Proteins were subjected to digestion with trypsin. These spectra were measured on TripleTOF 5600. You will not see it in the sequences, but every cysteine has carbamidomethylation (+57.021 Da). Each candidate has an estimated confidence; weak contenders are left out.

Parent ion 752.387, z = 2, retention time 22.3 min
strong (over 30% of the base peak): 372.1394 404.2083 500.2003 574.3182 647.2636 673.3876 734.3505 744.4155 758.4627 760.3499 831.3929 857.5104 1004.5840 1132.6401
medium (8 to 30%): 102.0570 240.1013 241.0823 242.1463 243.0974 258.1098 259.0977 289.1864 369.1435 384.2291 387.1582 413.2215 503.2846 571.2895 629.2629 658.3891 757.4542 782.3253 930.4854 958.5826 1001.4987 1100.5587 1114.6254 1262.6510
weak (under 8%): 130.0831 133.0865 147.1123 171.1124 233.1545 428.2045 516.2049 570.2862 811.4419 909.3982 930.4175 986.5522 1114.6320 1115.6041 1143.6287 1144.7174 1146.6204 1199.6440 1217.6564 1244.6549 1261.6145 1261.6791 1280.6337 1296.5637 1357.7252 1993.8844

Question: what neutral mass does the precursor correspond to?
1502.759 Da, from (m/z − 1.00728) × 2.

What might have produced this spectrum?
(ac)-AEEQFLAVAVDAAK
How sure: 0.99

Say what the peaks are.
147.1123 y1 | 171.1124 internal-AV | 243.0974 b2 | 258.1098 internal-EQ | 289.1864 y3 | 372.1394 b3 | 404.2083 y4 | 500.2003 b4 | 503.2846 y5 | 574.3182 y6 | 629.2629 b5-H2O | 647.2636 b5 | 673.3876 y7 | 744.4155 y8 | 760.3499 b6 | 831.3929 b7 | 857.5104 y9 | 986.5522 y10-H2O | 1001.4987 b9 | 1004.5840 y10 | 1100.5587 b10 | 1114.6254 y11-H2O | 1115.6041 y11-NH3 | 1132.6401 y11 | 1244.6549 y12-NH3 | 1261.6791 y12

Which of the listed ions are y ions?
y1, y3, y4, y5, y6, y7, y8, y9, y10, y11 and y12.